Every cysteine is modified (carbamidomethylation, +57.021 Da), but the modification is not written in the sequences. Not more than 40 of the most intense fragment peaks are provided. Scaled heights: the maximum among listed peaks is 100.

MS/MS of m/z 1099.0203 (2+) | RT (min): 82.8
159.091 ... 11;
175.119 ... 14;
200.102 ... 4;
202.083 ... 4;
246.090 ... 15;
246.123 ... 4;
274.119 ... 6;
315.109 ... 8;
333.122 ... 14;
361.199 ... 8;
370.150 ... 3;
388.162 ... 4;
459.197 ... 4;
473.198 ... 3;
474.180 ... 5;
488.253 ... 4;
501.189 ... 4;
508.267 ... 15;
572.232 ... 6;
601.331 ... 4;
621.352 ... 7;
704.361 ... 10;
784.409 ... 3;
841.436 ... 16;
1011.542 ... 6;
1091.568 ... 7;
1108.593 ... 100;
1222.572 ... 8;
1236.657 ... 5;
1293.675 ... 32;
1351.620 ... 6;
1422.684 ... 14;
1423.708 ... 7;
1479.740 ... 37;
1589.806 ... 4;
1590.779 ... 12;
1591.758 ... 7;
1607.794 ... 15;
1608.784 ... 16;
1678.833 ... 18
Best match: MNSWAQGEGQPGLGYIFWR - secure, 99%
PTMs: none
Chemical formula: C101H141N27O27S
Error: +2.3 ppm
Intensity explained: 86%
Backbone bonds with an ion: 15 of 18
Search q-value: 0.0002
Protein: Aspartate--tRNA(Asp/Asn) ligase (aspS, N0B6J5)
Residues whose order the peaks leave open: M1-N2, G7-E8, G12-L13
Annotated peaks: 159.091 [imm(W)] | 175.119 [y1] | 200.102 [AQ internal] | 202.083 [NS internal] | 246.090 [b2] | 246.123 [SW-CO internal] | 274.119 [SW internal] | 315.109 [b3-H2O] | 333.122 [b3] | 361.199 [y2] | 370.150 [NSW-H2O internal] | 388.162 [NSW internal] | 459.197 [NSWA internal] | 488.253 [PGLGY internal] | 501.189 [b4-H2O] | 508.267 [y3] | 572.232 [b5-H2O] | 601.331 [PGLGYI internal] | 621.352 [y4] | 784.409 [y5] | 841.436 [y6] | 1011.542 [y8] | 1091.568 [y9-NH3] | 1108.593 [y9] | 1236.657 [y10] | 1293.675 [y11] | 1479.740 [y13] | 1590.779 [y14-NH3] | 1607.794 [y14] | 1608.784 [y14 iso1] | 1678.833 [y15]

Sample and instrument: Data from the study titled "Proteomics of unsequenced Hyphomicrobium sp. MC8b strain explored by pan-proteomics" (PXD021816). The origin of the sample is Hyphomicrobium sp. MC8b. Recorded for this sample: strain: MC8b; material: cells; medium: mineral minimal medium; time: exponential phase; genome: PRJEB40967. The peptides come from proteins digested with trypsin. The mass spectrometer used for acquisition was Q Exactive HF.